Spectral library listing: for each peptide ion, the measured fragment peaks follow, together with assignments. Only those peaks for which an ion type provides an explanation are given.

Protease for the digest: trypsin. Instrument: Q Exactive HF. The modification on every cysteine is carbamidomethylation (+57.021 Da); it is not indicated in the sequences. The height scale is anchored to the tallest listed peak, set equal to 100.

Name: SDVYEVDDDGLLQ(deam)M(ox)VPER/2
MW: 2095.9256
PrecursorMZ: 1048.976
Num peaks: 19
175.118 25 y1
293.112 22 int YE
302.134 49 b3
392.180 4 int VYE
401.214 100 y3
465.197 8 b4
500.283 14 y4
576.227 4 b5-H2O
594.239 28 b5
647.319 8 y5
776.360 21 y6
889.445 16 y7
1059.547 8 y9
1174.581 14 y10
1289.607 9 y11
1340.632 22 y12-CH4SO
1404.632 63 y12
1503.695 26 y13
1632.747 14 y14
Match confidence: almost certain, 99%